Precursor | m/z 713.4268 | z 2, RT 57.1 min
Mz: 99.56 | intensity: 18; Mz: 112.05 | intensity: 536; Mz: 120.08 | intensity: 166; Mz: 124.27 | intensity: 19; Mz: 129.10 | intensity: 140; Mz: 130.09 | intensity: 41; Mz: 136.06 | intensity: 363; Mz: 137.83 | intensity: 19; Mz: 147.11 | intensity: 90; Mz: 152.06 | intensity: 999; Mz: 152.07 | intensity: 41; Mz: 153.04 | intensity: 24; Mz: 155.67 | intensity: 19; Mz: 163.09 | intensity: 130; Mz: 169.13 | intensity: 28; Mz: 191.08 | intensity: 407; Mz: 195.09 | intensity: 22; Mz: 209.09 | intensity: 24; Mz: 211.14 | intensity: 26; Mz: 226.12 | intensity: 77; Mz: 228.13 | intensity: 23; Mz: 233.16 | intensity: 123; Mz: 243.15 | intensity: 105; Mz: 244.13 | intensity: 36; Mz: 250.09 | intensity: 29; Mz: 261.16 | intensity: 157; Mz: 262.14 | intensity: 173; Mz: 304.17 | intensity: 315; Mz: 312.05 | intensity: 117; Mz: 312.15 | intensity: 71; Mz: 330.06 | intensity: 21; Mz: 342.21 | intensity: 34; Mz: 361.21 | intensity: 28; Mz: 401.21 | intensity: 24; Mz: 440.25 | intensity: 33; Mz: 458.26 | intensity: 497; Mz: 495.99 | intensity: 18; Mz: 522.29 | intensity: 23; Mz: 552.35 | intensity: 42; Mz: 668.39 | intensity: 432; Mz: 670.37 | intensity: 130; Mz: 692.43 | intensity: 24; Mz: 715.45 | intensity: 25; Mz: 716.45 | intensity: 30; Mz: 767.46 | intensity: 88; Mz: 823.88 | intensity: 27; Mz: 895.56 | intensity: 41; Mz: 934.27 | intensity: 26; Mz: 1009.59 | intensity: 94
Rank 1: [Carbamyl]-FLINKVPLPVDK (99%)
Molecular formula: C68H112N16O17 | Precursor mass error: -0.1 ppm | Source protein: Secretoglobin family 3A member 2 (SCGB3A2, Q96PL1) | Residues: 22-33 | Taxon: Homo sapiens | Neutral mass: 1424.839 Da | Stretches of unproven order: P7-L8
Peak labels:
Mz: 99.56 | intensity: 18 | ann: ?; Mz: 112.05 | intensity: 536 | ann: ?; Mz: 120.08 | intensity: 166 | ann: immonium F; Mz: 124.27 | intensity: 19 | ann: ?; Mz: 129.10 | intensity: 140 | ann: y1-H2O; Mz: 130.09 | intensity: 41 | ann: y1-NH3; Mz: 136.06 | intensity: 363 | ann: ?; Mz: 137.83 | intensity: 19 | ann: ?; Mz: 147.11 | intensity: 90 | ann: y1; Mz: 152.06 | intensity: 999 | ann: ?; Mz: 152.07 | intensity: 41 | ann: ?; Mz: 153.04 | intensity: 24 | ann: ?; Mz: 155.67 | intensity: 19 | ann: ?; Mz: 163.09 | intensity: 130 | ann: a1; Mz: 169.13 | intensity: 28 | ann: ?; Mz: 191.08 | intensity: 407 | ann: b1; Mz: 195.09 | intensity: 22 | ann: ?; Mz: 209.09 | intensity: 24 | ann: ?; Mz: 211.14 | intensity: 26 | ann: int PL; Mz: 226.12 | intensity: 77 | ann: ?; Mz: 228.13 | intensity: 23 | ann: int IN; Mz: 233.16 | intensity: 123 | ann: ?; Mz: 243.15 | intensity: 105 | ann: int NK; Mz: 244.13 | intensity: 36 | ann: y2-H2O; Mz: 250.09 | intensity: 29 | ann: ?; Mz: 261.16 | intensity: 157 | ann: ?; Mz: 262.14 | intensity: 173 | ann: y2; Mz: 304.17 | intensity: 315 | ann: b2; Mz: 312.05 | intensity: 117 | ann: ?; Mz: 312.15 | intensity: 71 | ann: int PVD; Mz: 330.06 | intensity: 21 | ann: ?; Mz: 342.21 | intensity: 34 | ann: int NKV; Mz: 361.21 | intensity: 28 | ann: y3; Mz: 401.21 | intensity: 24 | ann: ?; Mz: 440.25 | intensity: 33 | ann: y4-H2O; Mz: 458.26 | intensity: 497 | ann: y4; Mz: 495.99 | intensity: 18 | ann: ?; Mz: 522.29 | intensity: 23 | ann: int PLPVD; Mz: 552.35 | intensity: 42 | ann: ?; Mz: 668.39 | intensity: 432 | ann: y6; Mz: 670.37 | intensity: 130 | ann: ?; Mz: 692.43 | intensity: 24 | ann: ?; Mz: 715.45 | intensity: 25 | ann: ?; Mz: 716.45 | intensity: 30 | ann: ?; Mz: 767.46 | intensity: 88 | ann: y7; Mz: 823.88 | intensity: 27 | ann: ?; Mz: 895.56 | intensity: 41 | ann: y8; Mz: 934.27 | intensity: 26 | ann: ?; Mz: 1009.59 | intensity: 94 | ann: y9

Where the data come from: Sample from Homo sapiens. Sample details: material: lung tissue; clinical group: lung squamous cell carcinoma tumor; method: label-free LC-MS/MS, Q Exactive, basic reversed-phase fractionation; fraction: bRPLC fraction 05. Acquired with HCD fragmentation.